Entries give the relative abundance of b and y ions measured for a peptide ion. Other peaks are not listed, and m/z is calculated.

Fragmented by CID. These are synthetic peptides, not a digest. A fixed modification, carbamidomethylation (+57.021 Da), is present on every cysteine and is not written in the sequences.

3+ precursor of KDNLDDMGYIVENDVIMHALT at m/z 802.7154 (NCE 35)
    233.150 = 0.3 [y2]
    244.129 = 0.3 [b2]
    304.187 = 1.0 [y3]
    343.189 = 0.5 [y6^2+]
    351.159 = 0.1 [b6^2+]
    358.172 = 0.4 [b3]
    441.246 = 1.7 [y4]
    445.190 = 0.3 [b8^2+]
    450.236 = 0.2 [y8^2+]
    471.256 = 0.9 [b4]
    507.258 = 0.3 [y9^2+]
    526.721 = 1.6 [b9^2+]
    572.286 = 2.6 [y5]
    583.263 = 3.6 [b10^2+]
    586.283 = 1.8 [b5]
    621.313 = 1.2 [y11^2+]
    632.798 = 4.9 [b11^2+]
    677.855 = 1.3 [y12^2+]
    685.370 = 3.8 [y6]
    697.319 = 5.7 [b12^2+]
    701.310 = 16.9 [b6]
    754.340 = 10.5 [b13^2+]
    759.387 = 4.0 [y13^2+]
    784.439 = 9.1 [y7]
    787.898 = 2.4 [y14^2+]
    811.854 = 2.5 [b14^2+]
    832.351 = 1.7 [b7]
    853.418 = 3.1 [y15^2+]
    861.388 = 14.0 [b15^2+]
    889.372 = 2.0 [b8]
    899.466 = 1.0 [y8]
    917.930 = 9.2 [b16^2+]
    968.445 = 0.9 [y17^2+]
    983.450 = 7.3 [b17^2+]
    1013.508 = 1.3 [y9]
    1051.980 = 23.4 [b18^2+]
    1052.435 = 23.4 [b9]
    1087.498 = 100.0 [b19^2+]
    1139.522 = 0.9 [y20^2+]
    1142.551 = 0.8 [y10]
    1144.040 = 25.5 [b20^2+]
    1165.519 = 8.1 [b10]
    1241.620 = 0.5 [y11]
    1264.588 = 3.3 [b11]
    1354.703 = 0.3 [y12]
    1393.630 = 1.2 [b12]
    1507.673 = 0.1 [b13]
    1622.700 = 0.2 [b14]
    1721.769 = 0.1 [b15]
    1834.853 = 0.1 [b16]

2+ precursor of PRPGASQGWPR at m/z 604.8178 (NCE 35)
    175.119 = 0.7 [y1]
    240.140 = 1.1 [b5^2+]
    254.161 = 27.7 [b2]
    272.172 = 4.3 [y2]
    322.169 = 0.5 [y5^2+]
    347.685 = 0.4 [b7^2+]
    351.214 = 0.3 [b3]
    376.196 = 0.6 [b8^2+]
    401.204 = 0.5 [y7^2+]
    408.235 = 0.7 [b4]
    458.251 = 2.7 [y3]
    469.236 = 7.1 [b9^2+]
    478.241 = 9.6 [y9^2+]
    479.272 = 3.1 [b5]
    515.273 = 3.3 [y4]
    517.762 = 2.1 [b10^2+]
    556.291 = 3.7 [y10^2+]
    566.305 = 2.1 [b6]
    643.331 = 2.1 [y5]
    694.363 = 2.4 [b7]
    730.363 = 3.1 [y6]
    751.385 = 5.1 [b8]
    801.400 = 1.8 [y7]
    858.422 = 2.6 [y8]
    937.464 = 20.6 [b9]
    955.474 = 100.0 [y9]
    1034.517 = 3.1 [b10]
    1111.576 = 0.5 [y10]

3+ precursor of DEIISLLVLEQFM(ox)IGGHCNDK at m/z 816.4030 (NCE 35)
    245.077 = 4.9 [b2]
    262.140 = 0.9 [y2]
    337.140 = 0.5 [y5^2+]
    358.161 = 9.8 [b3]
    365.650 = 1.2 [y6^2+]
    376.183 = 0.6 [y3]
    394.161 = 2.1 [y7^2+]
    450.703 = 0.7 [y8^2+]
    471.245 = 6.0 [b4]
    524.221 = 2.1 [y9^2+]
    558.277 = 2.8 [b5]
    597.755 = 2.5 [y10^2+]
    661.784 = 6.8 [y11^2+]
    671.361 = 3.6 [b6]
    673.272 = 2.8 [y5]
    726.306 = 26.3 [y12^2+]
    730.294 = 4.2 [y6]
    782.848 = 19.4 [y13^2+]
    784.445 = 17.0 [b7]
    787.315 = 12.7 [y7]
    832.382 = 29.3 [y14^2+]
    883.513 = 5.8 [b8]
    888.924 = 39.5 [y15^2+]
    900.399 = 2.4 [y8]
    945.466 = 22.4 [y16^2+]
    956.498 = 3.1 [b17^2+]
    988.982 = 88.1 [y17^2+]
    996.598 = 5.1 [b9]
    1036.513 = 2.8 [b18^2+]
    1045.524 = 100.0 [y18^2+]
    1047.435 = 4.2 [y9]
    1093.535 = 4.3 [b19^2+]
    1102.066 = 63.2 [y19^2+]
    1125.640 = 3.7 [b10]
    1151.048 = 2.5 [b20^2+]
    1166.587 = 2.4 [y20^2+]
    1194.503 = 0.5 [y10]
    1253.699 = 1.4 [b11]
    1322.562 = 0.2 [y11]
    1400.767 = 0.9 [b12]
    1564.688 = 0.1 [y13]
    1660.887 = 0.1 [b14]
    1717.908 = 0.2 [b15]

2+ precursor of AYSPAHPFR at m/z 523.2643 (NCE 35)
    175.119 = 2.0 [y1]
    235.108 = 10.5 [b2]
    278.653 = 14.3 [y4^2+]
    314.148 = 4.8 [b6^2+]
    314.172 = 4.8 [y5^2+]
    322.140 = 13.6 [b3]
    322.187 = 13.6 [y2]
    362.674 = 49.5 [b7^2+]
    362.698 = 49.5 [y6^2+]
    406.214 = 100.0 [y7^2+]
    419.193 = 48.8 [b4]
    419.240 = 48.8 [y3]
    436.208 = 0.3 [b8^2+]
    487.746 = 7.4 [y8^2+]
    490.230 = 2.9 [b5]
    556.299 = 19.2 [y4]
    627.289 = 26.4 [b6]
    627.336 = 26.4 [y5]
    724.341 = 55.0 [b7]
    724.389 = 55.0 [y6]
    811.421 = 27.4 [y7]
    871.410 = 1.9 [b8]
    974.484 = 0.3 [y8]

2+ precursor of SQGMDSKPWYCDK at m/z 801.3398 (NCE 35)
    262.140 = 4.7 [y2]
    273.119 = 7.2 [b3]
    404.160 = 3.8 [b4]
    416.187 = 0.6 [b8^2+]
    422.170 = 12.1 [y3]
    434.687 = 0.4 [y6^2+]
    509.227 = 0.4 [b9^2+]
    519.187 = 18.6 [b5]
    542.250 = 3.6 [y8^2+]
    585.234 = 14.6 [y4]
    599.763 = 0.5 [y9^2+]
    606.219 = 6.8 [b6]
    665.284 = 4.8 [y10^2+]
    693.794 = 35.8 [y11^2+]
    734.314 = 16.2 [b7]
    771.313 = 6.5 [y5]
    831.367 = 0.8 [b8]
    868.366 = 100.0 [y6]
    996.461 = 9.1 [y7]
    1017.446 = 6.5 [b9]
    1083.493 = 44.5 [y8]
    1180.509 = 11.7 [b10]
    1198.520 = 15.4 [y9]
    1329.560 = 2.8 [y10]
    1340.540 = 4.5 [b11]
    1386.582 = 14.3 [y11]
    1455.567 = 6.6 [b12]

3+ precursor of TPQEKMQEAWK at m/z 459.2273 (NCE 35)
    147.113 = 10.3 [y1]
    167.100 = 1.1 [y2^2+]
    199.108 = 30.1 [b2]
    267.140 = 3.1 [y4^2+]
    327.166 = 8.3 [b3]
    331.169 = 7.0 [y5^2+]
    333.192 = 12.1 [y2]
    358.176 = 12.0 [b6^2+]
    396.689 = 24.0 [y6^2+]
    404.229 = 23.8 [y3]
    422.205 = 13.5 [b7^2+]
    456.209 = 0.4 [b4]
    486.726 = 7.3 [b8^2+]
    522.245 = 8.7 [b9^2+]
    525.258 = 52.1 [y8^2+]
    533.272 = 39.5 [y4]
    584.304 = 11.2 [b5]
    589.287 = 100.0 [y9^2+]
    615.285 = 20.2 [b10^2+]
    637.814 = 85.4 [y10^2+]
    661.330 = 16.4 [y5]
    715.344 = 5.4 [b6]
    792.371 = 9.8 [y6]
    843.403 = 0.9 [b7]
    920.466 = 3.2 [y7]
    972.445 = 1.0 [b8]
    1043.483 = 3.0 [b9]
    1049.508 = 1.8 [y8]

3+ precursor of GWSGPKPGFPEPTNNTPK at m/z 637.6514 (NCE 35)
    230.132 = 0.2 [y4^2+]
    244.108 = 13.1 [b2]
    244.166 = 13.1 [y2]
    287.153 = 0.1 [y5^2+]
    307.158 = 0.1 [b6^2+]
    331.140 = 3.2 [b3]
    345.213 = 0.7 [y3]
    384.195 = 0.2 [b8^2+]
    386.203 = 70.8 [y7^2+]
    388.162 = 2.5 [b4]
    450.725 = 0.3 [y8^2+]
    457.730 = 5.5 [b9^2+]
    459.256 = 1.7 [y4]
    485.214 = 0.9 [b5]
    499.251 = 96.1 [y9^2+]
    506.256 = 8.5 [b10^2+]
    570.777 = 69.5 [b11^2+]
    573.299 = 7.9 [y5]
    601.296 = 1.8 [y11^2+]
    613.309 = 3.0 [b6]
    619.304 = 10.7 [b12^2+]
    649.822 = 3.2 [y12^2+]
    674.347 = 5.6 [y6]
    710.362 = 1.2 [b7]
    762.396 = 15.9 [y14^2+]
    767.383 = 2.1 [b8]
    771.400 = 100.0 [y7]
    783.870 = 0.9 [b15^2+]
    790.907 = 24.0 [y15^2+]
    834.394 = 75.6 [b16^2+]
    834.423 = 75.6 [y16^2+]
    882.921 = 4.1 [b17^2+]
    900.442 = 7.6 [y8]
    914.452 = 68.1 [b9]
    927.463 = 0.2 [y17^2+]
    997.495 = 9.1 [y9]
    1011.505 = 0.1 [b10]
    1140.547 = 20.3 [b11]
    1144.563 = 0.2 [y10]
    1201.585 = 0.1 [y11]
    1298.638 = 0.2 [y12]